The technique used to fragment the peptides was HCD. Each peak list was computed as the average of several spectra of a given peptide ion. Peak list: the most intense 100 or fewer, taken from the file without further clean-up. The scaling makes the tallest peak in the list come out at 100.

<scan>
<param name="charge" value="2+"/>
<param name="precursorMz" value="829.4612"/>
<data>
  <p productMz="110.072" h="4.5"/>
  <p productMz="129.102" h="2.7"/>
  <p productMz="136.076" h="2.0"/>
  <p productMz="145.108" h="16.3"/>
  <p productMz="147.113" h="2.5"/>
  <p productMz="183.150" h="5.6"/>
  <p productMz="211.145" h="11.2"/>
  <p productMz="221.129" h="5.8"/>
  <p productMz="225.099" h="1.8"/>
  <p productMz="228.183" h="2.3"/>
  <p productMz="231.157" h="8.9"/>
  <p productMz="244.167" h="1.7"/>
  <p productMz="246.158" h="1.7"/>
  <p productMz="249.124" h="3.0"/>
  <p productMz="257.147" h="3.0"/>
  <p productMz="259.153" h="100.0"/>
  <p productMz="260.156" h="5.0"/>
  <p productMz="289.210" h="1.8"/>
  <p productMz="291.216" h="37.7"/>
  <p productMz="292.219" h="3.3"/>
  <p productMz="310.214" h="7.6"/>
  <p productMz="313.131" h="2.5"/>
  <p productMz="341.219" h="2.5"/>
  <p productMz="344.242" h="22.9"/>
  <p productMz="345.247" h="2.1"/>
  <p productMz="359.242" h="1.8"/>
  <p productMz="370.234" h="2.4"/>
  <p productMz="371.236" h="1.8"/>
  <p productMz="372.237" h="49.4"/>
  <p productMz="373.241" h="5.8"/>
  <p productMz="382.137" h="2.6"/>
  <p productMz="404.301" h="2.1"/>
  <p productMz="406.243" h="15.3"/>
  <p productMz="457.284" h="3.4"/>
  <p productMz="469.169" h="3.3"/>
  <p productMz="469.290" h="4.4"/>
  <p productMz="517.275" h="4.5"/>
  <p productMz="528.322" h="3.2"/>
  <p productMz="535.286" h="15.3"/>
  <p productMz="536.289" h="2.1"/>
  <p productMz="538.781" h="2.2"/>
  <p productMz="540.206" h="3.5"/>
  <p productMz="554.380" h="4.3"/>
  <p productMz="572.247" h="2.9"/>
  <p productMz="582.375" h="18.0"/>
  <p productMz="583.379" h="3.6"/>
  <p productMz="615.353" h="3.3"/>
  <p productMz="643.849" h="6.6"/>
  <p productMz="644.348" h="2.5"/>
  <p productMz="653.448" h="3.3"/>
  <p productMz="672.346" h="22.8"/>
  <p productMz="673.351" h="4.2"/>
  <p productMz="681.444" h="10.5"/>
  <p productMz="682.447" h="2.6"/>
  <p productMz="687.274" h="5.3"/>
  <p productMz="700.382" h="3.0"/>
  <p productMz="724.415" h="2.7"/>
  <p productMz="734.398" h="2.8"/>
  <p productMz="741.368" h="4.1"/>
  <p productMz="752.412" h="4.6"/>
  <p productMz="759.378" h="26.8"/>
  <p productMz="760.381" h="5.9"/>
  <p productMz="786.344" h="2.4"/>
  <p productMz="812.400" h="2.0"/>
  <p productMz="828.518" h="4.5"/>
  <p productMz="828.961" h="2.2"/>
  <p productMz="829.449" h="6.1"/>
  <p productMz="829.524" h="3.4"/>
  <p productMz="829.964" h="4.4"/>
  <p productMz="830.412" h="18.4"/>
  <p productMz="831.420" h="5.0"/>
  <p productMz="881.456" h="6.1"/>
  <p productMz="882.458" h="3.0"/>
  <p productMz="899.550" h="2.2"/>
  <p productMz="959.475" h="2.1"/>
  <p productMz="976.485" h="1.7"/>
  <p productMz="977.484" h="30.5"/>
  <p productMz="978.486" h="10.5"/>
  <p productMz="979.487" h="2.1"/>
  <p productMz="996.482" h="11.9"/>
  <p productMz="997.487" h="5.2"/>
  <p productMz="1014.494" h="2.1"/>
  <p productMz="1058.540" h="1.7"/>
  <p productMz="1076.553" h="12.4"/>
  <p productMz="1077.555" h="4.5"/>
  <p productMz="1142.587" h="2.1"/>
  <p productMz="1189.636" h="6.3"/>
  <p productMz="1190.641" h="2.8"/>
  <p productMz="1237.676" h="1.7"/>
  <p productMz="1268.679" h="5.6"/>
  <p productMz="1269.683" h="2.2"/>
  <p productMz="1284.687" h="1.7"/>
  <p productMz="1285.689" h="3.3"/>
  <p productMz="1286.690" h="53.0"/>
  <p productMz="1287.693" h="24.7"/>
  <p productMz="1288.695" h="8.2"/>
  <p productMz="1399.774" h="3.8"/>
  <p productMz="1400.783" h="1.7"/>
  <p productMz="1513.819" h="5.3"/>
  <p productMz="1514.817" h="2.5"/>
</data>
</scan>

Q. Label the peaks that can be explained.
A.
259.153  b1
1286.690  y10
372.237  b2
291.216  y1
977.484  y7
759.378  y5
1287.693  y10+i
344.242  a2
672.346  y4
582.375  b4
145.108  tag ion
406.243  y2
535.286  y3
1076.553  y8
211.145  internal IP
681.444  b5
978.486  y7+i
231.157  a1
1288.695  y10+2i
310.214  internal PLV
643.849  y10²⁺
1189.636  y9
760.381  y5+i
373.241  b2+i
1268.679  y10-H2O
183.150  internal IP-CO
260.156  b1+i
1077.555  y8+i
517.275  y3-H2O
110.072  Imm-H
469.290  b3
554.380  a4
673.351  y4+i
741.368  y5-H2O
1399.774  y11
583.379  b4+i
457.284  internal PLVF
292.219  y1+i
653.448  a5
469.169  internal SHED
615.353  internal PLVFAS
528.322  internal PLVFA
1190.641  y9+i
382.137  internal HED
682.447  b5+i
644.348  y10²⁺+i
899.550  b7
538.781  y8²⁺
1269.683  y10-H2O+i
979.487  y7+2i
959.475  y7-H2O
536.289  y3+i
345.247  a2+i
812.400  y6-H2O
225.099  internal SH
1058.540  y8-H2O
1400.783  y11+i

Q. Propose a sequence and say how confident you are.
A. [iTRAQ4plex]-NIPLVFASHEDK[iTRAQ4plex], confident